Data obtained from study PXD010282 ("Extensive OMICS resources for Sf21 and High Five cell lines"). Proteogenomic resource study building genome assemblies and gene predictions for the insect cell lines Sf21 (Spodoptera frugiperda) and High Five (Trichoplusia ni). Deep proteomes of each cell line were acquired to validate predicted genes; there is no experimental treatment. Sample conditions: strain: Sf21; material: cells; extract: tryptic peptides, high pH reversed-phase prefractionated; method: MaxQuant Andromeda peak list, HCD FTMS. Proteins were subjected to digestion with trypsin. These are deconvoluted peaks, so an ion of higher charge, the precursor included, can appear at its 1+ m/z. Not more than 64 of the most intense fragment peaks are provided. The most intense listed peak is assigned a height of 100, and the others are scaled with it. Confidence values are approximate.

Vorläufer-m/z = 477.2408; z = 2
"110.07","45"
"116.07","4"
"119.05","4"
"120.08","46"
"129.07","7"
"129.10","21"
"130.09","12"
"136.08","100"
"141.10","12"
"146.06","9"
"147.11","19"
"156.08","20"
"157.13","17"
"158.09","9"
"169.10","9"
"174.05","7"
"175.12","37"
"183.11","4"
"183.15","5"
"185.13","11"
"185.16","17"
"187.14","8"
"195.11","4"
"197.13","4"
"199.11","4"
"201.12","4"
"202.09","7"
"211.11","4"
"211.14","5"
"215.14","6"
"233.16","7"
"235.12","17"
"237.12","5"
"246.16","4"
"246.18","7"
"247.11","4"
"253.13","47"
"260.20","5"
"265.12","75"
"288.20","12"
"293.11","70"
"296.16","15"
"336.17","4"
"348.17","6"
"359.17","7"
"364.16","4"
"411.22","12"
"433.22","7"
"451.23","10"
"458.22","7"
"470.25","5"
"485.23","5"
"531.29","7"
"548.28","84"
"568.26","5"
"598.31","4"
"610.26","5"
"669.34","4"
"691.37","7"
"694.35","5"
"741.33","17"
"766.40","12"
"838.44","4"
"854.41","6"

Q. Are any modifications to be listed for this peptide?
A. The answer is no.

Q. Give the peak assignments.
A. 156.08 y1+ +H | 253.13 y2+ +P | 451.23 y4+ +PT | 548.28 y5+ +P | 293.11 b2+ +YE | 235.12 y2-H2O+ | 336.17 y3-H2O+ | 433.22 y4-H2O+ | 265.12 a2+ | 183.15 internal-IP-CO | 195.11 internal-PP | 199.11 internal-PT | 211.14 internal-IP | 296.16 internal-PPT | 110.07 immonium H | 136.08 immonium Y

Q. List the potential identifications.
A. YEIPPTPH
Assignment confidence: very high
Close rivals: none close

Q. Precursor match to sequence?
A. A theoretical m/z of 477.2400 puts the error at +1.7 ppm.

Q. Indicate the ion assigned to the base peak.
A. The peak at m/z 136.08 is immonium Y: the immonium ion of tyrosine.

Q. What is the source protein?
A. Cell division cycle and apoptosis regulator protein 1 (LOC118268117, A0A9R0D306, Spodoptera frugiperda), residues 688 to 695; it is shared, with other genes numbering 2.

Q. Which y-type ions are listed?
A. y1, y2, y4 and y5.